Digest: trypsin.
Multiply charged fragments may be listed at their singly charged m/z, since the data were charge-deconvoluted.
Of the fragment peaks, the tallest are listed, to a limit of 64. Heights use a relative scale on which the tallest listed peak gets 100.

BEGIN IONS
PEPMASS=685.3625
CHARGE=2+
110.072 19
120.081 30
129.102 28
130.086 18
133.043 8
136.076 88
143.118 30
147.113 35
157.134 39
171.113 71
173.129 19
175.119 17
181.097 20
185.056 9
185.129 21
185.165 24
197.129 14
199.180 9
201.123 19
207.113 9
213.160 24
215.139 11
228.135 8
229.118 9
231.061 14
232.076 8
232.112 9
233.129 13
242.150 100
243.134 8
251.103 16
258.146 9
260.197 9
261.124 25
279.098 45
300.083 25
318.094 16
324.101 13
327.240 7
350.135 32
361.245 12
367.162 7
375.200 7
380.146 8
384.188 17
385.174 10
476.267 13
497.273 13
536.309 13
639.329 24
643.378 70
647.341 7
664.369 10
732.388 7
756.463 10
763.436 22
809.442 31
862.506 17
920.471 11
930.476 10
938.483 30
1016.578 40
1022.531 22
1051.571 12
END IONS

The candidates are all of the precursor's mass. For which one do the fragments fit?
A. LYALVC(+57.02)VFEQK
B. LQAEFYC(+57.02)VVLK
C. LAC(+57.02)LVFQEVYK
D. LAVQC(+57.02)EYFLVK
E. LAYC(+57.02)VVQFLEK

E

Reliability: 99%
Interpreted peaks:
147.113,y1
536.309,y4
664.369,y5
763.436,y6
862.506,y7
1022.531,y8
185.129,b2
129.102,y1-H2O
130.086,y1-NH3
258.146,y2-H2O
647.341,y5-NH3
157.134,a2
120.081,imm F
133.043,imm C(cam)
136.076,imm Y